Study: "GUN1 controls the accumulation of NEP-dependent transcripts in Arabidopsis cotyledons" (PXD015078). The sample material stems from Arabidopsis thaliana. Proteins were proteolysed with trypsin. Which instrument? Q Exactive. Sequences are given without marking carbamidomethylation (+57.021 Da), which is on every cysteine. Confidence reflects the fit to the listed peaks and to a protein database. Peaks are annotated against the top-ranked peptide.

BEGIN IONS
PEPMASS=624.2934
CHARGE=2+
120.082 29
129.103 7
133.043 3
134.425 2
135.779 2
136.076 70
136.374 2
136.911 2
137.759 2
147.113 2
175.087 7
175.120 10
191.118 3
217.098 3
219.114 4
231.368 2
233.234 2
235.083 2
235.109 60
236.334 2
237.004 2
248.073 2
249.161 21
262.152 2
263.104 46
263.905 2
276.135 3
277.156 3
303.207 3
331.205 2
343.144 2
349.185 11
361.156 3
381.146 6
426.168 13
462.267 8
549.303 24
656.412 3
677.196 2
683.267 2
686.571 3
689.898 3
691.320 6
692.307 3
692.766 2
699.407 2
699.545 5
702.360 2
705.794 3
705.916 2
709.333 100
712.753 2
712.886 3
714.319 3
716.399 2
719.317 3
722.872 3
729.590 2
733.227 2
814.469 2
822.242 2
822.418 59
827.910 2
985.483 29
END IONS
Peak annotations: y1 = 175.120; y2 = 262.152; y3 = 349.185; y4 = 462.267; y5 = 549.303; y6 = 709.333; y7 = 822.418; y8 = 985.483; b2 = 263.104; b3 = 426.168; y6-H2O = 691.320; y6-NH3 = 692.307; a2 = 235.109; internal CS = 248.073; internal YI-CO = 249.161; internal YI = 277.156; internal ICS-H2O = 343.144; internal ICS = 361.156; Imm-F = 120.082; Imm-C(cam) = 133.043; Imm-Y = 136.076
Possible identities:
- DFYICSLSSR, probability 0.99
Mods: only the fixed ones; Theoretical neutral mass: 1246.5652 Da; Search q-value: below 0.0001; Measured neutral mass: 1246.572 Da; Order taken from the database: D1-F2